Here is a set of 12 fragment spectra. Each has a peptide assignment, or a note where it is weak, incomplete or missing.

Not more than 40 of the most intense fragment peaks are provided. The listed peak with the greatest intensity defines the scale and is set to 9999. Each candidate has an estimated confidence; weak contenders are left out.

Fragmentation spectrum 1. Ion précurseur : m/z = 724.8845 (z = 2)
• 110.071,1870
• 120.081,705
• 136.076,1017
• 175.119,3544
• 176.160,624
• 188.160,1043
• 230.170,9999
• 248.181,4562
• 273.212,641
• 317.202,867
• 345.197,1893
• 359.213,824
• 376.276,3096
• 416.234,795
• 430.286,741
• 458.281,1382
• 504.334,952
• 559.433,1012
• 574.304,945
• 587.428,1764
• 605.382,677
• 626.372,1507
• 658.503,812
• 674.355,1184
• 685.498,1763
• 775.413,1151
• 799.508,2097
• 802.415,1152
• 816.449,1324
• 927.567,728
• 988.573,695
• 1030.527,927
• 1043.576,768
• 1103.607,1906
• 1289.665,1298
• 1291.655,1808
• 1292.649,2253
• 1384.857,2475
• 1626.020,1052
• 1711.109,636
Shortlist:
1. [+229.1629]-SLEDQVEMLR (highly likely)
Mods: a TMT 6/10/11-plex tag on the N-terminus
Formula: C58[13C]4H106N15[15N]O21S
Precursor error: +0.1 ppm
Matched intensity: 30%
Source protein: Glucosidase 2 subunit beta (PRKCSH, P14314)
Peak identities: 175.119 [y1]; 775.413 [y6]; 317.202 [b1]; 430.286 [b2]; 674.355 [b4]; 802.415 [b5]; 1030.527 [b7]; 230.170 [cleaved tag]

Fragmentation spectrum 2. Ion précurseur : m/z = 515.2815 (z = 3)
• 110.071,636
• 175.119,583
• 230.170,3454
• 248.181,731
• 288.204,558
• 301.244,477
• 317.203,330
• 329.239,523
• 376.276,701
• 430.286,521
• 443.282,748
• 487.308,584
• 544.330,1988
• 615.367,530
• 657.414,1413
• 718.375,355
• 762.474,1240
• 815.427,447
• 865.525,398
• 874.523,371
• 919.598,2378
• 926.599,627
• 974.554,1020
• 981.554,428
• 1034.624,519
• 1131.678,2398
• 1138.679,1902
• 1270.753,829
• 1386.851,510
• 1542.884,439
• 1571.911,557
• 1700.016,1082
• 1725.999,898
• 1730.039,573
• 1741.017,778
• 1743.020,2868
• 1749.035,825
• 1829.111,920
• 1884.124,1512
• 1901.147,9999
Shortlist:
1. [+229.1629]-SLGQNPTEAELR (highly likely)
Mods: a TMT 6/10/11-plex tag on the N-terminus
Formula: C62[13C]4H111N18[15N]O23
Precursor error: +1.4 ppm
Matched intensity: 15%
Source protein: Calmodulin-like protein 3 (CALML3, P27482)
Peak identities: 175.119 [y1]; 288.204 [y2]; 718.375 [y6]; 815.427 [y7]; 317.203 [b1]; 430.286 [b2]; 487.308 [b3]; 615.367 [b4]; 230.170 [cleaved tag]

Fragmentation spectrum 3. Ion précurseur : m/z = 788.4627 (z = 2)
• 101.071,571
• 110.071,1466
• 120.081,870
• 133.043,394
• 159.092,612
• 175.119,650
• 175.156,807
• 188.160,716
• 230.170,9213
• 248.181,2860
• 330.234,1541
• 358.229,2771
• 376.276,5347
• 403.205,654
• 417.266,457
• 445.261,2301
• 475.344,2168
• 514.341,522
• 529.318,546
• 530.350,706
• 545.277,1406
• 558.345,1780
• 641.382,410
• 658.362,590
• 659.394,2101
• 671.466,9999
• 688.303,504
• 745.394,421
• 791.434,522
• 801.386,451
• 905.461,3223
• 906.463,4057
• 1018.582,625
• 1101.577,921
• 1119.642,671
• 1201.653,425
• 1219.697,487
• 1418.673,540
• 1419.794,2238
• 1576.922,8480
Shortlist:
1. [+229.1629]-QSLTMDPVVK[+229.1629] (almost certain)
Mods: a TMT 6/10/11-plex tag on the N-terminus and a TMT 6/10/11-plex tag on K10
Formula: C64[13C]8H124N14[15N]2O20S
Precursor error: +0.1 ppm
Matched intensity: 59%
Source protein: Heat shock 70 kDa protein 4 (HSPA4, P34932)
Peak identities: 376.276 [y1]; 475.344 [y2]; 671.466 [y4]; 1018.582 [y7]; 358.229 [b1]; 445.261 [b2]; 558.345 [b3]; 659.394 [b4]; 905.461 [b6]; 1101.577 [b8]; 641.382 [b4-H2O]; 330.234 [a1]; 417.266 [a2]; 530.350 [a3]; 101.071 [imm. Q]; 230.170 [cleaved tag]

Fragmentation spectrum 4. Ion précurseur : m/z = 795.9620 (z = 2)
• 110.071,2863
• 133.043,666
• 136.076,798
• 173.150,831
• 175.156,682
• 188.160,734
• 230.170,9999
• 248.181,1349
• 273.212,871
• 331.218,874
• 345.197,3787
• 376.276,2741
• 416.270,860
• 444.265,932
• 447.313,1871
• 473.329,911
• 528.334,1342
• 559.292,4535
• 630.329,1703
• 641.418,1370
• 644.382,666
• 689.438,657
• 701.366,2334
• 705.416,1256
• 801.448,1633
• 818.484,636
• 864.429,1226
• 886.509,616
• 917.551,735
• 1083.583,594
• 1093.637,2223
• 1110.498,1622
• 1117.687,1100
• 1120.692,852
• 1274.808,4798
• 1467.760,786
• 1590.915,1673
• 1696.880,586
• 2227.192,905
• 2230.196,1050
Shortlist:
1. [+229.1629]-TIAELEPMTK[+229.1629] (highly likely)
Mods: a TMT 6/10/11-plex tag on the N-terminus and a TMT 6/10/11-plex tag on K10
Formula: C65[13C]8H125N13[15N]2O21S
Precursor error: -0.6 ppm
Matched intensity: 27%
Source protein: V-set and immunoglobulin domain-containing protein 1 (VSIG1, Q86XK7)
Peak identities: 376.276 [y1]; 705.416 [y4]; 331.218 [b1]; 644.382 [b4]; 886.509 [b6]; 1590.915 [precursor]; 230.170 [cleaved tag]

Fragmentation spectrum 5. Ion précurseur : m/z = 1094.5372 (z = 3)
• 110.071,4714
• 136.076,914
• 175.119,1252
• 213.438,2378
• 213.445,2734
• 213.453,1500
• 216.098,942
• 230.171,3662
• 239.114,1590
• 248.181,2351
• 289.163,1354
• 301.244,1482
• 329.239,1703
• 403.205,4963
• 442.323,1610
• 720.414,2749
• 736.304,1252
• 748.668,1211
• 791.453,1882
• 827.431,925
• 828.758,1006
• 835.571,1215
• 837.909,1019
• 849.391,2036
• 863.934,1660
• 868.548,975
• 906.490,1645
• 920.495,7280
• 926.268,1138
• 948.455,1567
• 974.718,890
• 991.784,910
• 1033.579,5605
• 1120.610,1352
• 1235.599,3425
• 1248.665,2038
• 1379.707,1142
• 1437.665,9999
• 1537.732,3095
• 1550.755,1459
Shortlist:
1. [+229.1629]-VLYDAELSQMQTHVSDTSVVLSMDNNR (almost certain)
Mods: a TMT 6/10/11-plex tag on the N-terminus
Formula: C135[13C]4H226N37[15N]O49S2
Precursor error: -0.3 ppm
Matched intensity: 71%
Source protein: Keratin, type II cytoskeletal 4 (KRT4, P19013)
Peak identities: 175.119 [y1]; 289.163 [y2]; 403.205 [y3]; 736.304 [y6]; 849.391 [y7]; 948.455 [y8]; 1235.599 [y11]; 1437.665 [y13]; 329.239 [b1]; 442.323 [b2]; 720.414 [b4]; 791.453 [b5]; 920.495 [b6]; 1033.579 [b7]; 1120.610 [b8]; 1248.665 [b9]; 1379.707 [b10]; 301.244 [a1]; 216.098 [int(SQ)]; 239.114 [int(TH)]; 110.071 [imm. H]; 136.076 [imm. Y]; 230.171 [cleaved tag]

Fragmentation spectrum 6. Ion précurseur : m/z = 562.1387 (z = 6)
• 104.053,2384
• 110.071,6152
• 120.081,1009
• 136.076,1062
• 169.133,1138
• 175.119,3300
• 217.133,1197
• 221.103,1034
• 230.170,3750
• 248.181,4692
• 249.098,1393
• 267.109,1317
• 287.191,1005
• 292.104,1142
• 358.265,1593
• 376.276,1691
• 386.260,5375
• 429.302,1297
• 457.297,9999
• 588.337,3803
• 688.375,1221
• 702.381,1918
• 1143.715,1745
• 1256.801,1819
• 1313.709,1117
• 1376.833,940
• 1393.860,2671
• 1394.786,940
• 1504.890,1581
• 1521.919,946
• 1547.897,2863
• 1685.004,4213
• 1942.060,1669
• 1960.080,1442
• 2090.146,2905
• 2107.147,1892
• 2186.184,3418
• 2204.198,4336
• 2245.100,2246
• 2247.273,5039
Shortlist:
1. [+229.1629]-GVAMNPVEHPFGGGNH[+15.9949]QHIGK[+229.1629]PSTIRR (highly likely)
2. [+229.1629]-GVAMNPVEHP[+15.9949]FGGGNHQHIGK[+229.1629]PSTIRR (less likely)
The doubt is over which residue is modified.
Mods: a TMT 6/10/11-plex tag on the N-terminus, oxidation on H16 and a TMT 6/10/11-plex tag on K21
Formula: C141[13C]8H237N45[15N]2O40S
Precursor error: -0.0 ppm
Matched intensity: 67%
Source protein: Large ribosomal subunit protein uL2 (RPL8, P62917)
Peak identities (best match): 175.119 [y1]; 1143.715 [y8]; 1256.801 [y9]; 1393.860 [y10]; 1521.919 [y11]; 1960.080 [y16]; 2107.147 [y17]; 2204.198 [y18]; 287.191 [b1]; 386.260 [b2]; 457.297 [b3]; 588.337 [b4]; 702.381 [b5]; 1376.833 [y10-NH3]; 1504.890 [y11-NH3]; 1942.060 [y16-H2O]; 2186.184 [y18-H2O]; 358.265 [a2]; 429.302 [a3]; 249.098 [int(EH-H2O)]; 267.109 [int(EH)]; 104.053 [imm. M]; 110.071 [imm. H]; 120.081 [imm. F]; 230.170 [cleaved tag]

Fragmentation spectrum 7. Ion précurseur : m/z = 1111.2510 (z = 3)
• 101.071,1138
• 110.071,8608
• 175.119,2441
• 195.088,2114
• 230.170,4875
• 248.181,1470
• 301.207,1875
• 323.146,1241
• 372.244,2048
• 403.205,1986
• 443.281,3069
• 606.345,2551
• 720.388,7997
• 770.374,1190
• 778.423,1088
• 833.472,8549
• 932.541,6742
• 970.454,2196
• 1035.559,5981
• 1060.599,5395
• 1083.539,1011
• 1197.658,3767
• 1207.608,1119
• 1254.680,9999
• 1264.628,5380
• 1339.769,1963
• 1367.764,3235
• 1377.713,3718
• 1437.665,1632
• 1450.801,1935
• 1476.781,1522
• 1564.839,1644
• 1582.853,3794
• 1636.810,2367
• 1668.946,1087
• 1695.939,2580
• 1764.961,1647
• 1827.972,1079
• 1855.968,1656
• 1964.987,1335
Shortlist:
1. [+229.1629]-AAAYNLVQHGITNLC[+57.0215]VIGGDGSLTGANIFR (almost certain)
Mods: a TMT 6/10/11-plex tag on the N-terminus and carbamidomethylation on C15
Formula: C143[13C]4H236N41[15N]O44S
Precursor error: -1.0 ppm
Matched intensity: 90%
Source protein: ATP-dependent 6-phosphofructokinase, liver type (PFKL, P17858)
Peak identities: 175.119 [y1]; 778.423 [y7]; 1035.559 [y10]; 1207.608 [y12]; 1264.628 [y13]; 1377.713 [y14]; 1476.781 [y15]; 1636.810 [y16]; 1964.987 [y19]; 301.207 [b1]; 372.244 [b2]; 443.281 [b3]; 606.345 [b4]; 720.388 [b5]; 833.472 [b6]; 932.541 [b7]; 1060.599 [b8]; 1197.658 [b9]; 1254.680 [b10]; 1367.764 [b11]; 1582.853 [b13]; 1695.939 [b14]; 1855.968 [b15]; 1450.801 [b12-H2O]; 1564.839 [b13-H2O]; 1339.769 [a11]; 1827.972 [a15]; 195.088 [int(HG)]; 323.146 [int(QHG)]; 101.071 [imm. Q]; 110.071 [imm. H]; 230.170 [cleaved tag]

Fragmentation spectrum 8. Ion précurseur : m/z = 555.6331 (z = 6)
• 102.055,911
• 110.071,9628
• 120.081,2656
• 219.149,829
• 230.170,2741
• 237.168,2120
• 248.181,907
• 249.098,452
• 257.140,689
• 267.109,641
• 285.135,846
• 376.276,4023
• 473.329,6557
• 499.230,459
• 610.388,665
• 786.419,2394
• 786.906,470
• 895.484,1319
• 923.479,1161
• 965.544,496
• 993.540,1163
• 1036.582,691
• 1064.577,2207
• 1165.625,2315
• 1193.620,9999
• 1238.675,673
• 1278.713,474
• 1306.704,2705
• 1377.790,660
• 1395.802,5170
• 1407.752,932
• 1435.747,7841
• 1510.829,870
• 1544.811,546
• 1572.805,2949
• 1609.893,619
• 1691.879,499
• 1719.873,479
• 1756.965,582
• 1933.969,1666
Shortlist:
1. [+229.1629]-VREFTMAEIEHFVDPSEK[+229.1629]DHPK[+229.1629] (almost certain)
Mods: a TMT 6/10/11-plex tag on the N-terminus, a TMT 6/10/11-plex tag on K18 and a TMT 6/10/11-plex tag on K22
Formula: C141[13C]12H237N34[15N]3O43S
Precursor error: +0.6 ppm
Matched intensity: 96%
Source protein: Glycine--tRNA ligase (GARS1, P41250)
Peak identities: 376.276 [y1]; 473.329 [y2]; 237.168 [y2²⁺]; 610.388 [y3]; 1395.802 [y8]; 1510.829 [y9]; 1609.893 [y10]; 1756.965 [y11]; 993.540 [b6]; 1064.577 [b7]; 1193.620 [b8]; 1306.704 [b9]; 1435.747 [b10]; 1572.805 [b11]; 786.906 [b11²⁺]; 1719.873 [b12]; 1933.969 [b14]; 1377.790 [y8-H2O]; 965.544 [a6]; 1036.582 [a7]; 1165.625 [a8]; 1278.713 [a9]; 1407.752 [a10]; 1544.811 [a11]; 1691.879 [a12]; 249.098 [int(EH-H2O)]; 257.140 [int(HF-CO)]; 267.109 [int(EH)]; 285.135 [int(HF)]; 499.230 [int(HFVD)]; 786.419 [int(PSEK[+229.1629]D)]; 923.479 [int(PSEK[+229.1629]DH)]; 102.055 [imm. E]; 110.071 [imm. H]; 120.081 [imm. F]; 230.170 [cleaved tag]

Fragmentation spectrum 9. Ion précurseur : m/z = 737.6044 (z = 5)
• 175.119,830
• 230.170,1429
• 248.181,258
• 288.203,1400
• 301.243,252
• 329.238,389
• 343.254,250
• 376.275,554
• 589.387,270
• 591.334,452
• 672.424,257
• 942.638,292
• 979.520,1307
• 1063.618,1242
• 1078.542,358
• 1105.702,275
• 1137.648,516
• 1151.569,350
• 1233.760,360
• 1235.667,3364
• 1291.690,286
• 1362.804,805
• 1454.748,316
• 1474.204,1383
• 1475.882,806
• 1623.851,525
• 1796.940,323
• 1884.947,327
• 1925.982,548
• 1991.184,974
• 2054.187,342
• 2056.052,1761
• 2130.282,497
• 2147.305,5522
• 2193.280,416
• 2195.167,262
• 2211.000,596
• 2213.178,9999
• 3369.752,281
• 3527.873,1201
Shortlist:
1. [+229.1629]-AVTK[+229.1629]DEDEWK[+229.1629]ELEQK[+229.1629]EVDYSGLR (about even)
Peak identities: 175.119 [y1]; 288.203 [y2]; 1291.690 [y17²⁺]; 230.170 [cleaved tag]

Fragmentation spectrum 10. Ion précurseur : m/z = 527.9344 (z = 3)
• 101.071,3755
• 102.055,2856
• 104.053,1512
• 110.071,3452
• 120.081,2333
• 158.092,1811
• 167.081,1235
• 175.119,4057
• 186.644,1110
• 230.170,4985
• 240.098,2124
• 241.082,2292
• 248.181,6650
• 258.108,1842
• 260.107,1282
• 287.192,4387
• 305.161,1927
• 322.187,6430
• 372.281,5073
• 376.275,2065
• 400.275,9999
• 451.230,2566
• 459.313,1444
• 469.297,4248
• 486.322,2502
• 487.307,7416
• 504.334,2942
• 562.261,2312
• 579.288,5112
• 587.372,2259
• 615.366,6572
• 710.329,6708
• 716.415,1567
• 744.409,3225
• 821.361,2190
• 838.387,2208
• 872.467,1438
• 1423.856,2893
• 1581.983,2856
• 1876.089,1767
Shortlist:
1. [+229.1629]-GISQEQMQEFR (almost certain)
Mods: a TMT 6/10/11-plex tag on the N-terminus
Formula: C64[13C]4H109N18[15N]O22S
Precursor error: -0.4 ppm
Matched intensity: 78%
Source protein: Alpha-actinin-4 (ACTN4, O43707)
Peak identities: 175.119 [y1]; 322.187 [y2]; 451.230 [y3]; 579.288 [y4]; 710.329 [y5]; 838.387 [y6]; 287.192 [b1]; 400.275 [b2]; 487.307 [b3]; 615.366 [b4]; 744.409 [b5]; 872.467 [b6]; 158.092 [y1-NH3]; 305.161 [y2-NH3]; 562.261 [y4-NH3]; 821.361 [y6-NH3]; 469.297 [b3-H2O]; 372.281 [a2]; 459.313 [a3]; 587.372 [a4]; 716.415 [a5]; 240.098 [int(QE-H2O)]; 258.108 [int(QE)]; 260.107 [int(QM)]; 101.071 [imm. Q]; 102.055 [imm. E]; 104.053 [imm. M]; 120.081 [imm. F]; 230.170 [cleaved tag]

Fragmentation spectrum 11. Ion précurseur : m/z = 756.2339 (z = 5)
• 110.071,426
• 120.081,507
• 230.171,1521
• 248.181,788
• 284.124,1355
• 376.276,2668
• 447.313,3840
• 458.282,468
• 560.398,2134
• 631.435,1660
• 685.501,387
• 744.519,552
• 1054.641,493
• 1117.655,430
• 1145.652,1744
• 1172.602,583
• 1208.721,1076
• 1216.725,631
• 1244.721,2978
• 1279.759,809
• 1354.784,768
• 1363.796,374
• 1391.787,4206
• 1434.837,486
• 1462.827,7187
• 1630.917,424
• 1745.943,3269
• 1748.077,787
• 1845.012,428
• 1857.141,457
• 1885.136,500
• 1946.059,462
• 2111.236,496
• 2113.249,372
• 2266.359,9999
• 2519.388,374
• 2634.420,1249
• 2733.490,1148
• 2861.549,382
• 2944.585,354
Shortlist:
1. [+229.1629]-K[+229.1629]LGNNC[+57.0215]VFAPADVTSEK[+229.1629]DVQTALALAK[+229.1629] (almost certain)
Mods: a TMT 6/10/11-plex tag on the N-terminus, a TMT 6/10/11-plex tag on K1, carbamidomethylation on C6, a TMT 6/10/11-plex tag on K17 and a TMT 6/10/11-plex tag on K27
Formula: C156[13C]16H286N38[15N]4O49S
Precursor error: +0.4 ppm
Matched intensity: 69%
Source protein: 3-hydroxyacyl-CoA dehydrogenase type-2 (HSD17B10, Q99714)
Peak identities: 376.276 [y1]; 447.313 [y2]; 560.398 [y3]; 631.435 [y4]; 744.519 [y5]; 1145.652 [b6]; 1244.721 [b7]; 1391.787 [b8]; 1462.827 [b9]; 1630.917 [b11]; 1745.943 [b12]; 1845.012 [b13]; 1946.059 [b14]; 2519.388 [b17]; 2634.420 [b18]; 2733.490 [b19]; 2861.549 [b20]; 2944.585 [b21-H2O]; 1117.655 [a6]; 1216.725 [a7]; 1363.796 [a8]; 1434.837 [a9]; 284.124 [int(PAD)]; 120.081 [imm. F]; 230.171 [cleaved tag]

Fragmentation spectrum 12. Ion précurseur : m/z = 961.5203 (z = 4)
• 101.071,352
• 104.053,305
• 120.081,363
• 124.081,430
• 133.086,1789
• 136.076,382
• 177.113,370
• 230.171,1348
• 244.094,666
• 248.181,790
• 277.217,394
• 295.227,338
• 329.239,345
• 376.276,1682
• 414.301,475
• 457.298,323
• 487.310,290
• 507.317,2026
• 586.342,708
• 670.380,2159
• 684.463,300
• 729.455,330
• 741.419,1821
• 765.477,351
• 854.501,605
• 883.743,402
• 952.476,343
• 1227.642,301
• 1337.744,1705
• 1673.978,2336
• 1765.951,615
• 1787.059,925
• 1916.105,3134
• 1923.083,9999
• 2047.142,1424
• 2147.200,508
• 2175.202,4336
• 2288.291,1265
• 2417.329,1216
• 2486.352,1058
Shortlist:
1. [+229.1629]-VLDELTLSK[+229.1629]TDLEMQIESLNEELAYMK[+229.1629] (almost certain)
Mods: a TMT 6/10/11-plex tag on the N-terminus, a TMT 6/10/11-plex tag on K9 and a TMT 6/10/11-plex tag on K27
Formula: C161[13C]12H287N34[15N]3O55S2
Precursor error: -0.8 ppm
Matched intensity: 58%
Source protein: Keratin, type I cytoskeletal 13 (KRT13, P13646)
Peak identities: 376.276 [y1]; 507.317 [y2]; 670.380 [y3]; 741.419 [y4]; 854.501 [y5]; 329.239 [b1]; 729.455 [b9²⁺]; 1673.978 [b11]; 1787.059 [b12]; 1916.105 [b13]; 2047.142 [b14]; 2175.202 [b15]; 2288.291 [b16]; 2417.329 [b17]; 2486.352 [b18-H2O]; 2147.200 [a15]; 244.094 [int(NE)]; 101.071 [imm. Q]; 104.053 [imm. M]; 136.076 [imm. Y]; 230.171 [cleaved tag]

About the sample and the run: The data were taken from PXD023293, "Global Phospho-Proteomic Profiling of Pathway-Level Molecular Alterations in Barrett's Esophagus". organism=Homo sapiens. Proteins were subjected to digestion with trypsin. Run on Q Exactive HF-X. Processing: isotope clusters collapsed and converted to charge 1; other peaks left as measured.